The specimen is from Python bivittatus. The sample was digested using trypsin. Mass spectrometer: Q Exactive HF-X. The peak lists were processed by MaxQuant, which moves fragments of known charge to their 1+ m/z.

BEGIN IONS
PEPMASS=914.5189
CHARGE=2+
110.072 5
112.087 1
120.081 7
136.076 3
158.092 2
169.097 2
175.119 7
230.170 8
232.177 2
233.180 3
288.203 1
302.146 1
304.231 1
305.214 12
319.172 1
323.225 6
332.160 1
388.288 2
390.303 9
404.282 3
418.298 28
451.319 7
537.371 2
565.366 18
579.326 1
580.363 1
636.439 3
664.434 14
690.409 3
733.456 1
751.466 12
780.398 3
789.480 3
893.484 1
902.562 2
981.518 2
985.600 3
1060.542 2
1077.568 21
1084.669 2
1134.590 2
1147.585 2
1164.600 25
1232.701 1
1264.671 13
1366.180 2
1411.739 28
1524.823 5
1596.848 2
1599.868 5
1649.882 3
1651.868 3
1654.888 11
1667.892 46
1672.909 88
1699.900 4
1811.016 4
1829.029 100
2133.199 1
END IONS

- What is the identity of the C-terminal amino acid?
  Arginine (R)

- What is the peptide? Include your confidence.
  (+304.21)-LFVSPSLGGSFLSGR [0.99]

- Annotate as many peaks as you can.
  * 112.087 = immonium R-NH3
* 120.081 = immonium F
* 158.092 = y1-NH3
* 175.119 = y1
* 302.146 = y3-NH3
* 305.214 = tag ion
* 319.172 = y3
* 390.303 = a1
* 418.298 = b1
* 537.371 = a2
* 565.366 = b2
* 579.326 = y5
* 636.439 = a3
* 664.434 = b3
* 733.456 = b4-H2O
* 751.466 = b4
* 780.398 = y8
* 893.484 = y9
* 1060.542 = y11-NH3
* 1077.568 = y11
* 1164.600 = y12

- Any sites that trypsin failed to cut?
  No missed cleavages.

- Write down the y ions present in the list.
  y1, y3, y5, y8, y9, y11 and y12.